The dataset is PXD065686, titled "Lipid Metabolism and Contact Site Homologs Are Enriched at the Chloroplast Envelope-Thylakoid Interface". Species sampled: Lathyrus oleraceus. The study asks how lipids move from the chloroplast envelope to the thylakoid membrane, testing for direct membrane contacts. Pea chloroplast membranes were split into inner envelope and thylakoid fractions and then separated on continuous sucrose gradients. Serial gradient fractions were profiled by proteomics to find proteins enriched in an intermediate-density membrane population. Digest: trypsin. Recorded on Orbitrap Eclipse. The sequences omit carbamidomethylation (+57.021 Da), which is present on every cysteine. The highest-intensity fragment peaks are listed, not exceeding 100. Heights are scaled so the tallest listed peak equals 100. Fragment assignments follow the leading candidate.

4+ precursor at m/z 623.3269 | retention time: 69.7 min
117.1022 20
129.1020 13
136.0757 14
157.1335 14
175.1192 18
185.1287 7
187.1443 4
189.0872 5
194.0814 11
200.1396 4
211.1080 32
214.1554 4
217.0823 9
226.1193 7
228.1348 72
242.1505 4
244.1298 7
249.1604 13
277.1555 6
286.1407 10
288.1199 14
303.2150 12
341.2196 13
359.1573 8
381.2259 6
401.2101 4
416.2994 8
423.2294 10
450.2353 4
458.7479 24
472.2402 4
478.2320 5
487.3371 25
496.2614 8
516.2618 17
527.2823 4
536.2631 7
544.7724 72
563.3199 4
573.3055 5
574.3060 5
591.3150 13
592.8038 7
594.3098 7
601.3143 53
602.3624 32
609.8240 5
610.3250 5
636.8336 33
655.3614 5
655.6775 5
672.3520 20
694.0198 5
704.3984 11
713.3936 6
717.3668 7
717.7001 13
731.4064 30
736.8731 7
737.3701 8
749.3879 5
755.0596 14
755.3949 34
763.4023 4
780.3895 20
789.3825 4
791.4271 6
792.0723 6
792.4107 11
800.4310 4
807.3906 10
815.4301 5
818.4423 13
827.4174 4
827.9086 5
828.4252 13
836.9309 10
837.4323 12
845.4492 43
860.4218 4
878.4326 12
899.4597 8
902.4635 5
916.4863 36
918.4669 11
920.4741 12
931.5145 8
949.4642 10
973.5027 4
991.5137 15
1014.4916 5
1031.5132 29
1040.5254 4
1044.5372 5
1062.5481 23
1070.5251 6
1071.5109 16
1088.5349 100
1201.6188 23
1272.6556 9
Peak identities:
y1 +R 175.1192
y2 +K 303.2150
y3 +I 416.2994
y4 +A 487.3371
y5 +D 602.3624
y6 +E 731.4064
y7 +N 845.4492
y7^2 423.2294
y8 +A 916.4863
y8^2 458.7479
y9 +D 1031.5132
y9^2 516.2618
y10 +G 1088.5349
y10^2 544.7724
y11 +L 1201.6188
y11^2 601.3143
y11^3 401.2101
y12 +A 1272.6556
y12^2 636.8336
y13^2 +A 672.3520
y14^2 +E 736.8731
y15^2 +S 780.3895
y16^2 +L 836.9309
y17^2 +Y 918.4669
y20^3 +ADK 717.3668
y21^3 +L 755.0596
b2 +VQ 228.1348
b3 +L 341.2196
b5 +AD 527.2823
b7 +KY 818.4423
b10^2 +LSE 574.3060
b11^2 +A 609.8240
y6-18 713.3936
y7-17 828.4252
y8-17 899.4597
y8-17^2 450.2353
y9-17 1014.4916
y10-18 1070.5251
y10-17 1071.5109
y10-17^2 536.2631
y11-17^2 592.8038
y18-18^2 973.5027
b2-17 211.1080
b7-18 800.4310
a2 200.1396
internal LA-28 157.1335
internal LA 185.1287
internal SE-28 189.0872
internal QL-28 214.1554
internal SE 217.0823
internal QL 242.1505
internal DK 244.1298
internal YL-28 249.1604
internal YL 277.1555
internal LGD 286.1407
internal SEA 288.1199
internal SEAA 359.1573
internal ADKY 478.2320
imm Y 136.0757
b11^2 13C 610.3250
y20^3 13C 717.7001
y14^2 13C 737.3701
y21^3 13C 755.3949
y16^2 13C 837.4323
Putative peptide: VQLADKYLSEAALGDANEDAIKR
How sure: 99%
Lower-ranked matches: nothing close
Calculated mass: 2489.2762 Da
Share of listed intensity explained: 79%
Bonds covered: 20 of 22
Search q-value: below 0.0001
Observed mass: 2489.278 Da